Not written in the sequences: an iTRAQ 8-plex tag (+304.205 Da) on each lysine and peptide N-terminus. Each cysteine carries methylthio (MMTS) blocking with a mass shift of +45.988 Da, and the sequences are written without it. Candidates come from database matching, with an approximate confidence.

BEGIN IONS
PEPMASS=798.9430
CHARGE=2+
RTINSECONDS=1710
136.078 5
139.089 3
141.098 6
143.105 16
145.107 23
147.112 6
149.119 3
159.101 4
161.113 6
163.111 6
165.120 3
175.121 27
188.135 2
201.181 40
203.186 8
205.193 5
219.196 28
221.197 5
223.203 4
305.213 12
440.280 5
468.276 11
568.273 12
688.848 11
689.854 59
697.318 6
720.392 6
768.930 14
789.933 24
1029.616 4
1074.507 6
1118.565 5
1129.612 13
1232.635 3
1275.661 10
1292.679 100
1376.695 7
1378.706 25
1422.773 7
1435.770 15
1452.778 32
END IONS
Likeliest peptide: YKEYTER - 95%
Intensity explained: 21%
Cleavages seen: 4 of 6
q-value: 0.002
Precursor neutral mass: 1595.871 Da
Residues whose order the peaks leave open: Y4-E6
Ions assigned: y1 175.121 | y4 568.273 | y5 697.318 | y6 1129.612 | b1 468.276 | b3 1029.616 | b6 1422.773 | a1 440.280 | precursor-H2O 2+ 789.933 | immonium Y 136.078 | intact tag 305.213

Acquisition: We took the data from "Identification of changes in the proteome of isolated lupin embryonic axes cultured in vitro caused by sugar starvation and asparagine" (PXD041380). Species listed for the study: Lupinus albus and Lupinus mutabilis. Sample details: material: embryonic axes; time: 96 h in vitro culture; medium: Heller medium. The enzyme used for digestion was trypsin. Tandem mass spectra were obtained on Q Exactive.